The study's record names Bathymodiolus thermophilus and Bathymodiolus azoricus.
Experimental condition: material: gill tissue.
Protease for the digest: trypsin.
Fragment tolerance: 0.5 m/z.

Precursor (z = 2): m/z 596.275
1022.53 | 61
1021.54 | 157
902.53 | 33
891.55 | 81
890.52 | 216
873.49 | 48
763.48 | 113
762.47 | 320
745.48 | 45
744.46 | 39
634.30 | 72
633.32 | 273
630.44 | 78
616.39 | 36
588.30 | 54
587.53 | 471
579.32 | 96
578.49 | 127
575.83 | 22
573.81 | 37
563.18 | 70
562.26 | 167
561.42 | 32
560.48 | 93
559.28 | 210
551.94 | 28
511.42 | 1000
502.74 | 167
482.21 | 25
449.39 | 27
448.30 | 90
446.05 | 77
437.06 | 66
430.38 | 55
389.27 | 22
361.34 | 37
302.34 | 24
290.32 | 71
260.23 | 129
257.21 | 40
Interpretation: AVMQEANSADR (secure, 99%)
Mods: none
Chemical formula: C46H78N16O19S
Calculated mass: 1190.5350 Da
Intensity explained: 79%
Cleavages seen: 8 of 10
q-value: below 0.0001
Observed mass: 1190.535 Da
Order not fixed by the main ion series: A1-V2, D10-R11
Annotated peaks:
1022.53 | 61 "y9+i"
1021.54 | 157 "y9"
902.53 | 33 "b9"
891.55 | 81 "y8+i"
890.52 | 216 "y8"
873.49 | 48 "y8-NH3"
763.48 | 113 "y7+i"
762.47 | 320 "y7"
745.48 | 45 "y7-NH3"
744.46 | 39 "?"
634.30 | 72 "y6+i"
633.32 | 273 "y6"
630.44 | 78 "b6"
616.39 | 36 "y6-NH3"
588.30 | 54 "?"
587.53 | 471 "precursor-H2O(2+)"
579.32 | 96 "?"
578.49 | 127 "?"
575.83 | 22 "?"
573.81 | 37 "?"
563.18 | 70 "y5+i"
562.26 | 167 "y5"
561.42 | 32 "?"
560.48 | 93 "?"
559.28 | 210 "b5"
551.94 | 28 "?"
511.42 | 1000 "y9(2+)"
502.74 | 167 "?"
482.21 | 25 "?"
449.39 | 27 "y4+i"
448.30 | 90 "y4"
446.05 | 77 "y8(2+)"
437.06 | 66 "?"
430.38 | 55 "?"
389.27 | 22 "?"
361.34 | 37 "y3"
302.34 | 24 "b3"
290.32 | 71 "y2"
260.23 | 129 "?"
257.21 | 40 "?"